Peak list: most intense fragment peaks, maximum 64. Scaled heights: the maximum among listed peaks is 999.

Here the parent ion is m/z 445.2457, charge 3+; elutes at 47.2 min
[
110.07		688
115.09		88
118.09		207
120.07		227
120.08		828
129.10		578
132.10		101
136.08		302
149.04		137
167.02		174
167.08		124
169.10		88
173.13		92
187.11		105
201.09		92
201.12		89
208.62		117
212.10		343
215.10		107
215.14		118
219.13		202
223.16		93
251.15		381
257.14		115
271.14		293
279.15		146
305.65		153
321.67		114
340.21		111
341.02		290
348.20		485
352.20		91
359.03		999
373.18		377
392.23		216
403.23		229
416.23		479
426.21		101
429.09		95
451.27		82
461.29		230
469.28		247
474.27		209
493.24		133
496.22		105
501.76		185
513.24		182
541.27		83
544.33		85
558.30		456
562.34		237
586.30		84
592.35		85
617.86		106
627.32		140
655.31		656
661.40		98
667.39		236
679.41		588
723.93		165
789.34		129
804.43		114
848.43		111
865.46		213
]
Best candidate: SREAPNPIHLTV - almost certain
Modified residues: none; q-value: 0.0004; From protein: Eukaryotic translation initiation factor 3 subunit F (EIF3F, O00303); Protein positions: 191-202; Protein's organism: Homo sapiens; Observed mass: 1332.715 Da; Residues whose order the peaks leave open: S1-E3, A4-P5, P7-I8
Fragment matches: immonium H = 110.07 | b6+ = 655.31 | y6+ = 679.41 | internal PIH = 348.20 | b10++ = 558.30 | b3+ = 373.18 | b5++ = 271.14 | y4+ = 469.28 | internal PIHLT = 562.34 | internal PIHL = 461.29 | b8+ = 865.46 | y1+ = 118.09 | y2+ = 219.13 | b9++ = 501.76 | a6+ = 627.32 | b9-NH3++ = 493.24 | y6++ = 340.21 | b8-NH3+ = 848.43 | b4-H2O+ = 426.21 | y6-H2O+ = 661.40 | internal HLT = 352.20 | y2-H2O+ = 201.12 | b5+ = 541.27 | y4-H2O+ = 451.27

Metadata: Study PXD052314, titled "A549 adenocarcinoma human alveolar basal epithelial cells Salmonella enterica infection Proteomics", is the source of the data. The study covers Escherichia coli and Homo sapiens. Sample conditions: strain: A549; material: cells. Digestion enzyme: none used. Note that the data were acquired on Orbitrap Exploris 480 with HCD fragmentation.